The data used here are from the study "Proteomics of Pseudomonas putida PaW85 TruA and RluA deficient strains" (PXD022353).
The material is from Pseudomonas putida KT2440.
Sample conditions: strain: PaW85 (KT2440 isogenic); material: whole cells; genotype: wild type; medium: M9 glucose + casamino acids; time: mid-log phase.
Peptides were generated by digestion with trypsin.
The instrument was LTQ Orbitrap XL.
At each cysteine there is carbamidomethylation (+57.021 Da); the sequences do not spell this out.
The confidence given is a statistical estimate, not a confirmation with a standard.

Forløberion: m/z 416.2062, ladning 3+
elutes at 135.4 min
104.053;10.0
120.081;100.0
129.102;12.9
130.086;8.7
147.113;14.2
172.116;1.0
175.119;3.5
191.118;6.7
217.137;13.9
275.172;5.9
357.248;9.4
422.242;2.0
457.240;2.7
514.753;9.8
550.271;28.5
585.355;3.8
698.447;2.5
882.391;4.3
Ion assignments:
* 104.053 = Imm-M
* 120.081 = Imm-F
* 129.102 = y1-H2O
* 130.086 = y1-NH3
* 147.113 = y1
* 191.118 = a2
* 275.172 = y3
* 422.242 = y4
* 457.240 = y8++
* 514.753 = y9++
* 550.271 = y10++
ID: FADRFGMFGAK (prob. 99%)
Formula: C58H83N15O14S
Calculated mass: 1245.5965 Da
Mass error: +0.2 ppm
Intensity explained: 84%
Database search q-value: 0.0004
Source protein: Large ribosomal subunit protein bL31 (rpmE, Q88CU3)
Location: 60-70
Stretches of unproven order: R4-M7, G9-A10